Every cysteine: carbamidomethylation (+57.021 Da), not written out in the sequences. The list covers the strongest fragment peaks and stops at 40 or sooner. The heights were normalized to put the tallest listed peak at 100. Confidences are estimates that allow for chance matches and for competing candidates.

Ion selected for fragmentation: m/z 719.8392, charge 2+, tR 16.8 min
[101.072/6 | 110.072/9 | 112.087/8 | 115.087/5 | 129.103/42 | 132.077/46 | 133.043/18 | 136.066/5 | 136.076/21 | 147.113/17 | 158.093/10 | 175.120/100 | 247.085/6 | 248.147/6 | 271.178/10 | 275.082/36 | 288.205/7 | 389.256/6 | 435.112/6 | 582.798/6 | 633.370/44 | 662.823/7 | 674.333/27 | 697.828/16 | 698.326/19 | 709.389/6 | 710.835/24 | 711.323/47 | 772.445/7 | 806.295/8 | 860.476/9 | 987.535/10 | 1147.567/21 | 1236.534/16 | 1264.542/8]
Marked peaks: 175.120 is y1; 288.205 is y2; 389.256 is y3; 633.370 is y5; 582.798 is y10++; 662.823 is y11++; 275.082 is b2; 435.112 is b3; 806.295 is b7; 1264.542 is b11; 158.093 is y1-NH3; 271.178 is y2-NH3; 772.445 is y6-NH3; 987.535 is y9-NH3; 1147.567 is y10-NH3; 247.085 is a2; 710.835 is precursor-H2O++; 711.323 is precursor-NH3++; 112.087 is imm R-NH3; 133.043 is imm C(cam)
Best hit: NCCGASRPFTLR
P(correct): 99%
Calculated mass: 1437.6605 Da; Intensity explained: 61%; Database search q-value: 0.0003; Protein match: Phospholipid scramblase 1 (Plscr1, Q9JJ00)

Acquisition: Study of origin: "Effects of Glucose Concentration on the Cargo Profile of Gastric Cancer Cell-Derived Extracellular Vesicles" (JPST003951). The sample was taken from Mus musculus. Proteins were proteolysed with trypsin. Recorded on Q Exactive.